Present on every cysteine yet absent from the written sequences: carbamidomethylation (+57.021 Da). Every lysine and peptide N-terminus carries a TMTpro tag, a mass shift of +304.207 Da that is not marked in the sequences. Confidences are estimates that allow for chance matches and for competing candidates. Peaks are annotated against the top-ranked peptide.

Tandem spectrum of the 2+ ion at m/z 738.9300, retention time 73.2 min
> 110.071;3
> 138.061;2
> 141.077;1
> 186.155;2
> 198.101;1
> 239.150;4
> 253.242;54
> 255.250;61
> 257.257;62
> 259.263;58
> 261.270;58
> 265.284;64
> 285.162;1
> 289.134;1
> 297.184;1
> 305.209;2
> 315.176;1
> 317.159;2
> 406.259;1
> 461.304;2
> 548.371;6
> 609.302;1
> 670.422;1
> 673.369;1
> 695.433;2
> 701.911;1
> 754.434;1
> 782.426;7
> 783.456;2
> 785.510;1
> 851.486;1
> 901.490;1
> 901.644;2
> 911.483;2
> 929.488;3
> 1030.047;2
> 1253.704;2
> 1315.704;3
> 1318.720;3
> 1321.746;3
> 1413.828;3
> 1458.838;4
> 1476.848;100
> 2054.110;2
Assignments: 548.371 [y2 +PK] | 695.433 [y3 +F] | 406.259 [b1 +T] | 782.426 [b5] | 929.488 [b6 +F] | 851.486 [y5-H2O] | 911.483 [b6-H2O] | 901.490 [a6] | 1476.848 [p]
Best match: TTTSSFPK - probable, 90%
Elemental formula: C54[13C]14H111N11[15N]4O20
Monoisotopic mass: 1475.8481 Da
Precursor error: -1.8 ppm
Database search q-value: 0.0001
Observed mass: 1475.845 Da

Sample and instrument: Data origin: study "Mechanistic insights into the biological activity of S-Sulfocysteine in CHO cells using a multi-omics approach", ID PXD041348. Sample origin: Cricetulus griseus. Sample details: run type: fraction series; strain: CHO-K1 GS; material: cells; extract: tryptic peptides, high pH reversed-phase fraction; fraction: fraction 4. Proteins were digested with trypsin. Acquired on timsTOF Pro.